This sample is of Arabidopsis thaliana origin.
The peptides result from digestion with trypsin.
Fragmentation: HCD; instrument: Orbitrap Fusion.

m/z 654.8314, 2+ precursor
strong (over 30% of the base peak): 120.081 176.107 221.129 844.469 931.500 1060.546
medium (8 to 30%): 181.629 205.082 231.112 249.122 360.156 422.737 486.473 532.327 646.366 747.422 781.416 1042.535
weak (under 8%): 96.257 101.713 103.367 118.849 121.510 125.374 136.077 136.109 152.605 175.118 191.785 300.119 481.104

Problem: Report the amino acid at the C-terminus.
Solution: Arginine, R.

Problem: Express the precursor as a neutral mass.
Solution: Neutral mass = 2 × (m/z − 1.00728) = 1307.648 Da.

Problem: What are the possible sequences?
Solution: FTESPTNPFLR [very high, 99%]

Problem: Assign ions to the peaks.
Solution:
imm F 120.081
y1 175.118
a2 221.129
b2-H2O 231.112
b2 249.122
b3-H2O 360.156
y7++ 422.737
y4 532.327
y5 646.366
y6 747.422
y7 844.469
y8 931.500
y9-H2O 1042.535
y9 1060.546

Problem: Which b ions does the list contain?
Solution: b2.

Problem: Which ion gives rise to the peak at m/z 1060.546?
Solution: m/z 1060.546 is labelled y9, which refers to the last 9 residues (ESPTNPFLR), charge 1+.

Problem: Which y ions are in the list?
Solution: y1, y4, y5, y6, y7, y8 and y9.

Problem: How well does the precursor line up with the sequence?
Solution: The mass error is -2.1 ppm, as the calculated m/z is 654.8328.